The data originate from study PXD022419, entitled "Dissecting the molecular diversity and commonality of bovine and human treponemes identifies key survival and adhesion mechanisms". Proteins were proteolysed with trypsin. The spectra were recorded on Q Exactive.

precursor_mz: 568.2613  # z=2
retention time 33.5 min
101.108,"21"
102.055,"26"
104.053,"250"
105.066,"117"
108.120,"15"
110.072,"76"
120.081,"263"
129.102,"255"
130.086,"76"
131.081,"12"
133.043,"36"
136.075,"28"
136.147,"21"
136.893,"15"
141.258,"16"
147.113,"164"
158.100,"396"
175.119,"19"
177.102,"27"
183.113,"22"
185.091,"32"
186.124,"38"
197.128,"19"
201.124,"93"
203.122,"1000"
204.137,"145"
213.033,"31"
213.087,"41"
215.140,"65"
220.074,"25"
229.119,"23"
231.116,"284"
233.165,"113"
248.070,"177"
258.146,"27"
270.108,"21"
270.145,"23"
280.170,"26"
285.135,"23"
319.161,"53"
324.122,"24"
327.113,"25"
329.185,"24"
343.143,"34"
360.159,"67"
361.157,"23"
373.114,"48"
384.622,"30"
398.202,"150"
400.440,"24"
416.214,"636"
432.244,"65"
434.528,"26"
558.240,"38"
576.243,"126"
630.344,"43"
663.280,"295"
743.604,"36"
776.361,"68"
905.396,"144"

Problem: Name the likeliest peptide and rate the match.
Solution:
- MVEISC[Carbamidomethyl]PDGK - confident

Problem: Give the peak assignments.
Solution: 101.108 -> Imm-K, 102.055 -> Imm-E, 104.053 -> Imm-M, 129.102 -> y1-H2O, 130.086 -> y1-NH3, 133.043 -> Imm-C(cam), 147.113 -> y1, 183.113 -> internal IS-H2O, 185.091 -> internal PD-CO, 186.124 -> y2-H2O, 201.124 -> internal IS, 203.122 -> a2, 204.137 -> y2, 213.087 -> internal PD, 220.074 -> internal SC[Carbamidomethyl]-CO, 229.119 -> internal VE, 231.116 -> b2, 248.070 -> internal SC[Carbamidomethyl], 270.108 -> internal PDG, 319.161 -> y3, 343.143 -> internal ISC[Carbamidomethyl]-H2O, 360.159 -> b3, 361.157 -> internal ISC[Carbamidomethyl], 398.202 -> y4-H2O, 416.214 -> y4, 558.240 -> y5-H2O, 576.243 -> y5, 663.280 -> y6, 776.361 -> y7, 905.396 -> y8

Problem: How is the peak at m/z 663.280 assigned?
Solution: m/z 663.280 is identified as y6, representing the last 6 residues (SCPDGK), charge 1+.

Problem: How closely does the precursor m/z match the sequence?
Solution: Taking 568.2597 as the calculated m/z, the error equals +2.7 ppm.

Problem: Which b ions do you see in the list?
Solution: b2 and b3.

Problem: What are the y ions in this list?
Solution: y1, y2, y3, y4, y5, y6, y7 and y8.